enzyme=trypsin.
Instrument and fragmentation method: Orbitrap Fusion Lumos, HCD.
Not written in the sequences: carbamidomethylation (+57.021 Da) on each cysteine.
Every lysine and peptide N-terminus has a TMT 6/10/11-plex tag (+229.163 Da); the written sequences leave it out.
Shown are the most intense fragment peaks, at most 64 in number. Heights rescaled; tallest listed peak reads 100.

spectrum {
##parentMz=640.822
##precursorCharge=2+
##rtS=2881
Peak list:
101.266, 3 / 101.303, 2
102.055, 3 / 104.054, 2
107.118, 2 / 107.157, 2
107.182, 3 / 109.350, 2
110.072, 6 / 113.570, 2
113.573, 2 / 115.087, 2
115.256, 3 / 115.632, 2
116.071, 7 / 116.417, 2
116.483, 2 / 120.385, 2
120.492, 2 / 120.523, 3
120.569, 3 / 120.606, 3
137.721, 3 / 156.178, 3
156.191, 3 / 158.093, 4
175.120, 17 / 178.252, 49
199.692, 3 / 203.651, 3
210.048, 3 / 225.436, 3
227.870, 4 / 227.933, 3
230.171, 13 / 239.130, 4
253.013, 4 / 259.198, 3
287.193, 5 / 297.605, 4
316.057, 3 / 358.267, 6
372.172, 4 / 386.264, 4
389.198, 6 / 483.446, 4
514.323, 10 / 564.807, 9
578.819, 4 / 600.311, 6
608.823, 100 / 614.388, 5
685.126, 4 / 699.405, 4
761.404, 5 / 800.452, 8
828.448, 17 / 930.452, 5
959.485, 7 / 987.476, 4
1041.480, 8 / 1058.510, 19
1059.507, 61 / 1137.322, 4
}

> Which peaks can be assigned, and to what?
ion	m/z
y1 +R	175.120
b1 +G	287.193
b2 +V	386.264
b3 +Q	514.323
b5 +QG	699.405
b6 +E	828.448
b7 +M	959.485
y1-NH3	158.093
y3-CH4SO	389.198
y8-CH4SO	930.452
a1	259.198
a2	358.267
a6	800.452
prec-CH4SO^2	608.823
imm E	102.055
imm M	104.054
cleaved tag	230.171

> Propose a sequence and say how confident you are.
GVQQGEMM(ox)R (90%); GVQQGEM(ox)MR (5%)
The site of the modification is ambiguous.

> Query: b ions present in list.
b1, b2, b3, b5, b6 and b7.

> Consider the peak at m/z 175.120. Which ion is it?
The signal at m/z 175.120 corresponds to y1, namely the last residue (R), charge 1+.

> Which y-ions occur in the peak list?
y1.

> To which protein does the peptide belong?
Dihydroorotase (pyrC, B8FT12), residues 163 to 171.